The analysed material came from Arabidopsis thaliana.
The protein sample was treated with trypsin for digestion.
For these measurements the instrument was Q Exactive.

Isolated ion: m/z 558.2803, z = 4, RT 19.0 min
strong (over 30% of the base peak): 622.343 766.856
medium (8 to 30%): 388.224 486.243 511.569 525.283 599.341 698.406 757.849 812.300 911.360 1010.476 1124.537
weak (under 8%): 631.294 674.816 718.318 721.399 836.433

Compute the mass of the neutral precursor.
Result 2229.092 Da; calc: (m/z − 1.00728) × 4.

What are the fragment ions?
388.224 y3 +VNR; 525.283 y4 +H; 622.343 y5 +P; 721.399 y6 +V; 836.433 y7 +D; 1010.476 y8 +C[+71.0371]; 1124.537 y9 +N; 631.294 y10^2 +H; 674.816 y11^2 +S; 718.318 y12^2 +S; 766.856 y13^2 +P; 511.569 y13^3; 599.341 b5; 698.406 b6 +V; 757.849 y13-H2O^2

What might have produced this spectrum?
KLEDIVPSSHNC[+71.0371]DVPHVNR (probable, 90%)

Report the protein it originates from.
Eukaryotic translation initiation factor 5A-1 (ELF5A-1, Q9XI91), residues 69 to 87 (not unique: other genes encoding it, 4).

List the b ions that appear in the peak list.
b5 and b6.

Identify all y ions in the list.
y3, y4, y5, y6, y7, y8, y9, y10, y11, y12 and y13.

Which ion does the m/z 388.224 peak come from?
Identity of m/z 388.224: y3 - the last 3 residues (VNR), charge 1+.